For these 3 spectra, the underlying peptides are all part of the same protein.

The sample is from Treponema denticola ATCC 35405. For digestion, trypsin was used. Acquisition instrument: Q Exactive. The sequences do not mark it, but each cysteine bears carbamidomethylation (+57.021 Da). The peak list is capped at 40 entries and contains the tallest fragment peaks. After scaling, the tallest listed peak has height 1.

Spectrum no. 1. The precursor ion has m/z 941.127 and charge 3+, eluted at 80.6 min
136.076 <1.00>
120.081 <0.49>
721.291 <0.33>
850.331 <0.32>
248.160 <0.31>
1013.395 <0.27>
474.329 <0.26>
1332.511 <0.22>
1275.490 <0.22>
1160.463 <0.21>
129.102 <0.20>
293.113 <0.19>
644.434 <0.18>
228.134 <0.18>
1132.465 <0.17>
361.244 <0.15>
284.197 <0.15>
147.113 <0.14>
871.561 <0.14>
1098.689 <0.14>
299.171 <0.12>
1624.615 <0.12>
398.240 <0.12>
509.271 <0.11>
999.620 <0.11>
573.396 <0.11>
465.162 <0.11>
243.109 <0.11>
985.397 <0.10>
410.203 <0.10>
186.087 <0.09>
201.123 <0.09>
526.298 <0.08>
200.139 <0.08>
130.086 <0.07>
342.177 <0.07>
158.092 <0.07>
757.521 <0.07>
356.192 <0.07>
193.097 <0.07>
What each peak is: 147.113 (y1+) | 248.160 (y2+) | 361.244 (y3+) | 474.329 (y4+) | 573.396 (y5+) | 644.434 (y6+) | 757.521 (y7+) | 871.561 (y8+) | 999.620 (y9+) | 1098.689 (y10+) | 721.291 (b6+) | 850.331 (b7+) | 1013.395 (b8+) | 1160.463 (b9+) | 1275.490 (b10+) | 1332.511 (b11+) | 1624.615 (b13+) | 129.102 (y1-H2O+) | 130.086 (y1-NH3+) | 985.397 (a8+) | 1132.465 (a9+) | 200.139 (internal VQ-CO) | 228.134 (internal VQ) | 243.109 (internal QN) | 284.197 (internal IAV) | 293.113 (internal EY) | 299.171 (internal NIA) | 342.177 (internal VQN) | 356.192 (internal QNI) | 398.240 (internal NIAV) | 465.162 (internal GDEY) | 120.081 (immonium F) | 136.076 (immonium Y)
Proposed peptides:
- YRDNGDEYFDGYEVVQNIAVLITK: 99%

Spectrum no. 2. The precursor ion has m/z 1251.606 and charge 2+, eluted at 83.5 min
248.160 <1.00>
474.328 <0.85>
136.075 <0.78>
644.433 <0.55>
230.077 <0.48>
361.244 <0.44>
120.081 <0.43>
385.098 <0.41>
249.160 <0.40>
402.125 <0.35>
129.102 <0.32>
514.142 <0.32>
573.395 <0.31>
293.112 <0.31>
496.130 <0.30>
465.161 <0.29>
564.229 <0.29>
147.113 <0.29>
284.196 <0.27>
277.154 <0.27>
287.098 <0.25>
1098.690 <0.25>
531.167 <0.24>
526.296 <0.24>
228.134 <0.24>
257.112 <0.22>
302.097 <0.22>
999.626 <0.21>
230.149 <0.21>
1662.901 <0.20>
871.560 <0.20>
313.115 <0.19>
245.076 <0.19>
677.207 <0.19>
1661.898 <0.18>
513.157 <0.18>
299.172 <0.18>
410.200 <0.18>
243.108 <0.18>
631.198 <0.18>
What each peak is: 147.113 (y1+) | 248.160 (y2+) | 361.244 (y3+) | 474.328 (y4+) | 573.395 (y5+) | 644.433 (y6+) | 871.560 (y8+) | 999.626 (y9+) | 1098.690 (y10+) | 1661.898 (y15+) | 230.077 (b2+) | 287.098 (b3+) | 402.125 (b4+) | 531.167 (b5+) | 129.102 (y1-H2O+) | 230.149 (y2-H2O+) | 385.098 (b4-NH3+) | 513.157 (b5-H2O+) | 514.142 (b5-NH3+) | 677.207 (b6-NH3+) | 228.134 (internal VQ) | 243.108 (internal QN) | 245.076 (internal DE) | 284.196 (internal IAV) | 293.112 (internal EY) | 299.172 (internal NIA) | 302.097 (internal GDE) | 465.161 (internal GDEY) | 120.081 (immonium F) | 136.075 (immonium Y) | 1662.901 (y15+ 13C)
Proposed peptides:
- DNGDEYFDGYEVVQNIAVLITK: 99%

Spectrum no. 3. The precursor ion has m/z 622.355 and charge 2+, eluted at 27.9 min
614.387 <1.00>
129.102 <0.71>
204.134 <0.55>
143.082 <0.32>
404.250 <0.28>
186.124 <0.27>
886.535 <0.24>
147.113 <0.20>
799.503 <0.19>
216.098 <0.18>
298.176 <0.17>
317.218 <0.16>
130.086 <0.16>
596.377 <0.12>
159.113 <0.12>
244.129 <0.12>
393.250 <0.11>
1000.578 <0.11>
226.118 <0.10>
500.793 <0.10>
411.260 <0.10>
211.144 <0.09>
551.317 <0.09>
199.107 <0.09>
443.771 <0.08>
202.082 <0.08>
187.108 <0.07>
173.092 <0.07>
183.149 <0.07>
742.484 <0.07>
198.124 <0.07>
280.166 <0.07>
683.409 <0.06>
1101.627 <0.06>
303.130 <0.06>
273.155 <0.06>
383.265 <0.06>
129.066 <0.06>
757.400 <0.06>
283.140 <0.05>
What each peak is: 147.113 (y1+) | 204.134 (y2+) | 317.218 (y3+) | 404.250 (y4+) | 614.387 (y6+) | 742.484 (y7+) | 799.503 (y8+) | 886.535 (y9+) | 443.771 (y9++) | 1000.578 (y10+) | 500.793 (y10++) | 1101.627 (y11+) | 551.317 (y11++) | 143.082 (b2+) | 244.129 (b3+) | 129.102 (y1-H2O+) | 130.086 (y1-NH3+) | 186.124 (y2-H2O+) | 187.108 (y2-NH3+) | 596.377 (y6-H2O+) | 226.118 (b3-H2O+) | 173.092 (internal AT) | 183.149 (internal PL-CO) | 202.082 (internal NS) | 211.144 (internal PL) | 216.098 (internal TN) | 273.155 (internal SGK) | 280.166 (internal PLS-H2O) | 298.176 (internal PLS) | 303.130 (internal TNS) | 411.260 (internal PLSL)
Proposed peptides:
- AATNSGKPLSLGK: 99%

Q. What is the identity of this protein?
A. Lipoprotein, putative (TDE_1584, Q73MC5).

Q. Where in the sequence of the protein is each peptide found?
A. YRDNGDEYFDGYEVVQNIAVLITK (104-127), DNGDEYFDGYEVVQNIAVLITK (106-127), AATNSGKPLSLGK (181-193).

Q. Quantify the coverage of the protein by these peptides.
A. They cover 37 of 249 residues (15%).